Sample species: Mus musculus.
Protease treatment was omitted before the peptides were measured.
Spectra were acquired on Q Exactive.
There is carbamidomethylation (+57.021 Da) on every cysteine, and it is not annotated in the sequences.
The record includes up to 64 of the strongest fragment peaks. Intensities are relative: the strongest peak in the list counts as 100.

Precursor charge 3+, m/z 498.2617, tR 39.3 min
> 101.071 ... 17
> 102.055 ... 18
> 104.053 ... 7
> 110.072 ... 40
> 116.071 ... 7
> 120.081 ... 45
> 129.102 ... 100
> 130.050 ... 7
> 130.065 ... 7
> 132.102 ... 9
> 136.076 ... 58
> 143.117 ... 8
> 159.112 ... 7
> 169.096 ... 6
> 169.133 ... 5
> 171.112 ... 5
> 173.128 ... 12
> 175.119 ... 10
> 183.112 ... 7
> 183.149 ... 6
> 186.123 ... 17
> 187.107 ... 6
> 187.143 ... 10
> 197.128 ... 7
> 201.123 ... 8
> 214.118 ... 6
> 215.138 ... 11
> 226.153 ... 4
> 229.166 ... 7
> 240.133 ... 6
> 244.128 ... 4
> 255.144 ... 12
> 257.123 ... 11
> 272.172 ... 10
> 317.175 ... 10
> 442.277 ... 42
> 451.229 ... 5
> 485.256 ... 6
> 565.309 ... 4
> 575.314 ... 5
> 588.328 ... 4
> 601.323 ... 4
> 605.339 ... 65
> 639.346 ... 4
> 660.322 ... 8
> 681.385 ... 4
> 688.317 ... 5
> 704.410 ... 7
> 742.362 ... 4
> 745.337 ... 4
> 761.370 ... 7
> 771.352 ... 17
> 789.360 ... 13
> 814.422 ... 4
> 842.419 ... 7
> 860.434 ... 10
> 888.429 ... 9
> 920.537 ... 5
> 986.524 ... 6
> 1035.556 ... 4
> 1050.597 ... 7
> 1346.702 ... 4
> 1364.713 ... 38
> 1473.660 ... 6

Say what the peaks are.
175.119 y1 +R; 272.172 y2 +P; 442.277 y4 +GL; 605.339 y5 +Y; 704.410 y6 +V; 575.314 y10++; 639.346 y11++ +Q; 1364.713 y12 +S; 688.317 b7; 789.360 b8 +T; 888.429 b9 +V; 255.144 y2-NH3; 1346.702 y12-H2O; 771.352 b8-H2O; 101.071 a2; 660.322 a7; 761.370 a8; 860.434 a9; 104.053 M immonium; 136.076 Y immonium

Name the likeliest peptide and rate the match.
GASQRGMTVYGLPR (near certain)

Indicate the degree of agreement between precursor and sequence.
Theoretical m/z = 498.2612, thus error = +1.1 ppm.

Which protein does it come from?
Calponin-1 (Cnn1, Q08091), residues 252 to 265.

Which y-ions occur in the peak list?
y1, y2, y4, y5, y6, y10, y11 and y12.

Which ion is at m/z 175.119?
The peak at m/z 175.119 is y1: the last residue (R), charge 1+.